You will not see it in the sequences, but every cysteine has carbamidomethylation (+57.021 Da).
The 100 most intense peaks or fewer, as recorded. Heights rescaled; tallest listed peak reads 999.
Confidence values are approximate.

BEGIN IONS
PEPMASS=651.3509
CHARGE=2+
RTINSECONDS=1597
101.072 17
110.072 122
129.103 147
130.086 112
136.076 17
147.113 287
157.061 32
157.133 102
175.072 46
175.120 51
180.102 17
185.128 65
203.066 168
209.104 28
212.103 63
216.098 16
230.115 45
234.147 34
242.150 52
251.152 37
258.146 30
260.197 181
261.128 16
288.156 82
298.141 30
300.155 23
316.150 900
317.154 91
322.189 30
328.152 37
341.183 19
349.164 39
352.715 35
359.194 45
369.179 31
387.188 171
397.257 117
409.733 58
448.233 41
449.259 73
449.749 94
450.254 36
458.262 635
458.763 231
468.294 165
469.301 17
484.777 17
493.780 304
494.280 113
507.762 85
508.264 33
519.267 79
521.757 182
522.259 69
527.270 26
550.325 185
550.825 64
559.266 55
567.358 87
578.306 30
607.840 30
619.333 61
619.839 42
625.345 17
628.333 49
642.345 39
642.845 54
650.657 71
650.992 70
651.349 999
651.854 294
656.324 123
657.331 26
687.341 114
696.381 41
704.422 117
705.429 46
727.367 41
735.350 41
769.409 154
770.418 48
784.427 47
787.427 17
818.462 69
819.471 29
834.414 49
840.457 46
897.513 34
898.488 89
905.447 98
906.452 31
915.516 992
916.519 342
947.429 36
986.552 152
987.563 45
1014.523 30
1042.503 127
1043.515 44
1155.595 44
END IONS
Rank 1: SDLAPNHVAHIK (prob. 0.99)
Modifications: none
Chemical formula: C57H92N18O17
Calculated monoisotopic mass: 1300.6888 Da
Precursor mass error: -1.2 ppm
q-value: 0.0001
Neutral mass: 1300.687 Da
Order not shown by the fragments: none
What each peak is:
110.07 → immonium H
129.10 → y1-H2O
130.09 → y1-NH3
147.11 → y1
157.13 → int. LA-CO
175.07 → a2
185.13 → int. LA
203.07 → b2
209.10 → int. AH
212.10 → int. PN
251.15 → int. HI
260.20 → y2
288.16 → a3
298.14 → b3-H2O
300.16 → int. DLA
316.15 → b3
317.15 → b3 isotope
322.19 → int. AHI
349.16 → int. PNH
352.72 → y6 2+
359.19 → a4
369.18 → b4-H2O
387.19 → b4
397.26 → y3
409.73 → y7 2+
448.23 → int. PNHV
449.75 → y8-NH3 2+
450.25 → y8-NH3 2+ isotope
458.26 → y8 2+
458.76 → y8 2+ isotope
468.29 → y4
469.30 → y4 isotope
493.78 → y9 2+
494.28 → y9 2+ isotope
519.27 → int. PNHVA
521.76 → b10 2+
522.26 → b10 2+ isotope
550.33 → y10 2+
550.83 → y10 2+ isotope
567.36 → y5
578.31 → b11 2+
607.84 → y11 2+
642.35 → p-H2O 2+
642.85 → p-NH3 2+
651.35 → p 2+
651.85 → p 2+ isotope
656.32 → int. PNHVAH
657.33 → int. PNHVAH isotope
704.42 → y6
705.43 → y6 isotope
735.35 → b7
818.46 → y7
819.47 → y7 isotope
834.41 → b8
898.49 → y8-NH3
905.45 → b9
906.45 → b9 isotope
915.52 → y8
916.52 → y8 isotope
986.55 → y9
987.56 → y9 isotope
1042.50 → b10
1043.52 → b10 isotope
1155.60 → b11

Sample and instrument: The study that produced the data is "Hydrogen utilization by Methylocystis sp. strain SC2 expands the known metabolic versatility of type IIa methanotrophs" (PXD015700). The sample was sourced from Methylocystis hydrogenophila. Experimental condition: strain: SC2; material: cells. Proteolytic enzyme: trypsin. Instrument = Q Exactive.